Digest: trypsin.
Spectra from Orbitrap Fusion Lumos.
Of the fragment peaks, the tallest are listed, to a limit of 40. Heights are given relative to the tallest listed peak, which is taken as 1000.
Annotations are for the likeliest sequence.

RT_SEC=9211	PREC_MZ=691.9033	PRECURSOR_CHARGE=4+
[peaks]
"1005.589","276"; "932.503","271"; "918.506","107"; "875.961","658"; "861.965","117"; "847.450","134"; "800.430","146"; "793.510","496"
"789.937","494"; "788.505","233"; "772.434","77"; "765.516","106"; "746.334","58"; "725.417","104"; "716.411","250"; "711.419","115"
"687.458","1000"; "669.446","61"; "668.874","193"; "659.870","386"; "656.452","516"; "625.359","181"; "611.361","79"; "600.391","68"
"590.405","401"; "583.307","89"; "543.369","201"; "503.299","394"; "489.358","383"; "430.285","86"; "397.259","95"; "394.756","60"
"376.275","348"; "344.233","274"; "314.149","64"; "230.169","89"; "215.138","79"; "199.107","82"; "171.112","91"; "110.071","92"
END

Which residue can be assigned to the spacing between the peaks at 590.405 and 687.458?
The observed gap, 97.053, agrees with the residue mass of proline (P), 97.053.

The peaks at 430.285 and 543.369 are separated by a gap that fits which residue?
Peak-to-peak difference 113.084; matches leucine or isoleucine (L/I), residue mass 113.084.

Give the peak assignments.
y4 (687.458), b14²⁺ (875.961), b4 (656.452), b5 (793.510), b12²⁺ (789.937), y3 (590.405), b7²⁺ (503.299), b10-H2O²⁺ (659.870), y2 (489.358), y1 (376.275), b7 (1005.589), y4²⁺ (344.233), b15²⁺ (932.503), b11-H2O²⁺ (716.411), y5 (788.505), b3 (543.369), b10²⁺ (668.874), b9²⁺ (625.359), b13²⁺ (847.450), a5 (765.516), b11²⁺ (725.417), b5²⁺ (397.259), imm H (110.071), internal GL (171.112), whole tag (230.169), b2 (430.285), internal TP (199.107), internal LT (215.138), y4-H2O (669.446), y5²⁺ (394.756)

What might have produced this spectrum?
[TMT6plex]-SILLHPDPFSIEN[Deamidated]GLLTPTLK[TMT6plex]
Chance of being right: 98%

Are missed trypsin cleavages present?
The peptide contains none.

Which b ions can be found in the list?
b2, b3, b4, b5, b7, b9, b10, b11, b12, b13, b14 and b15.